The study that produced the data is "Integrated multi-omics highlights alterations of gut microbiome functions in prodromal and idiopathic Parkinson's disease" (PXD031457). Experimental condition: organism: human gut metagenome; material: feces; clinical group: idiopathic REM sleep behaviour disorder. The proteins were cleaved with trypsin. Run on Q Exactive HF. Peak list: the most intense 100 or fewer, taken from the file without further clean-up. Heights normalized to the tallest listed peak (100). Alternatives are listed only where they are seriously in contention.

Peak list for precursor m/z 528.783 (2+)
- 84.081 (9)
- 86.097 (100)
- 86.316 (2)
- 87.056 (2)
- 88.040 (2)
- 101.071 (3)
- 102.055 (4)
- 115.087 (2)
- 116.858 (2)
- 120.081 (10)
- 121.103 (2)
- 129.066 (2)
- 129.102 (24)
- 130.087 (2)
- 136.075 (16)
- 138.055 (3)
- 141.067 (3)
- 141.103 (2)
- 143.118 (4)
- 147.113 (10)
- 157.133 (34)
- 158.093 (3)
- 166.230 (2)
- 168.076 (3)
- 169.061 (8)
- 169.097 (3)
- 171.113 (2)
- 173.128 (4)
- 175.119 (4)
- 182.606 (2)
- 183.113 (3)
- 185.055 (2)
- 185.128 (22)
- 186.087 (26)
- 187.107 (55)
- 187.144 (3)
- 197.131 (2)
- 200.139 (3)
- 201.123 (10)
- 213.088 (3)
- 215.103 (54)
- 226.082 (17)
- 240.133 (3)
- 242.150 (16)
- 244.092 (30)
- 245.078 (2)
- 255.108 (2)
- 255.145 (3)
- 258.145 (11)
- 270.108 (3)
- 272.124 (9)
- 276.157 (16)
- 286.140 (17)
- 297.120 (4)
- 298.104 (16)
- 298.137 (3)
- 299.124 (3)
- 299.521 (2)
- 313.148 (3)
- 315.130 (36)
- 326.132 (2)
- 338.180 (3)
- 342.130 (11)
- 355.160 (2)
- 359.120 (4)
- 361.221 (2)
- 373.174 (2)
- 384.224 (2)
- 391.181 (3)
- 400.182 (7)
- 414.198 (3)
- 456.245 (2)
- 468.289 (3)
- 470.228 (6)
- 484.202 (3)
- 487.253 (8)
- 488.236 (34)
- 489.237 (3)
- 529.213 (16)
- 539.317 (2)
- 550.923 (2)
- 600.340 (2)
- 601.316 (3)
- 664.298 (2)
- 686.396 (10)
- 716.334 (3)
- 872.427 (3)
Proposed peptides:
1) LAGVDIPN[Deamidated]EK (prob. 0.99)
PTMs: deamidation on N8 | Calculated monoisotopic mass: 1055.5499 Da | Matched intensity: 42% | Cleavages seen: 8 of 9 | Precursor neutral mass: 1055.551 Da | Residues whose order the peaks leave open: L1-A2
Fragment assignments: 147.11 = y(1), 276.16 = y(2), 391.18 = y(3), 488.24 = y(4), 601.32 = y(5), 716.33 = y(6), 872.43 = y(8), 185.13 = b(2), 242.15 = b(3), 456.25 = b(5), 129.10 = y(1)-H2O, 130.09 = y(1)-NH3, 258.15 = y(2)-H2O, 373.17 = y(3)-H2O, 470.23 = y(4)-H2O, 157.13 = a(2), 272.12 = int(GVD), 342.13 = int(PN[Deamidated]E), 84.08 = Imm-K-NH3, 86.10 = Imm-L/I, 88.04 = Imm-D, 102.06 = Imm-E, 489.24 = y(4) 13C